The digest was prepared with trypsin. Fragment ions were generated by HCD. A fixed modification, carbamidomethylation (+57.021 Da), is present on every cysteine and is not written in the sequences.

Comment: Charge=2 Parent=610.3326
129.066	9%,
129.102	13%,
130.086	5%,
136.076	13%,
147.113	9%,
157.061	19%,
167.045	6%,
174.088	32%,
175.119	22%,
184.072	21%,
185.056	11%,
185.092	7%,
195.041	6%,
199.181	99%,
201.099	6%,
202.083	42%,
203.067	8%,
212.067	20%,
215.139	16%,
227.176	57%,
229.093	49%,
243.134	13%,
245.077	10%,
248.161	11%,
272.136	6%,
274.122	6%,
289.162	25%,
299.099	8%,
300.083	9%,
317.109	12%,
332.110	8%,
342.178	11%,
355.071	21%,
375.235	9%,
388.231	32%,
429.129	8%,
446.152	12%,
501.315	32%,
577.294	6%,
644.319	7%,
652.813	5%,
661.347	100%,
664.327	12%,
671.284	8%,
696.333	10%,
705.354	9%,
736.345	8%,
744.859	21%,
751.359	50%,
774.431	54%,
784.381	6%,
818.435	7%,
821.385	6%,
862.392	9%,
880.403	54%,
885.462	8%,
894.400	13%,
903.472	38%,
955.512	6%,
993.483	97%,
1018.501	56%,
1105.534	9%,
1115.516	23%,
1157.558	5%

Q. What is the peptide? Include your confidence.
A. {"LIIESSSDTVR": "very strong, 99%"}

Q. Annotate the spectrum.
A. 175.119 y1; 199.181 a2; 227.176 b2; 375.235 y3; 577.294 y5; 664.327 y6; 751.359 y7; 862.392 y8-H2O; 880.403 y8; 993.483 y9
Probable second peptide in the scan: NNIPSFSDHINTNQTK, 3+, precursor 610.63. Ions: 147.113 y1; 229.093 b2; 248.161 y2; 342.178 b3; 705.354 y6; 818.435 y7; 1157.558 y10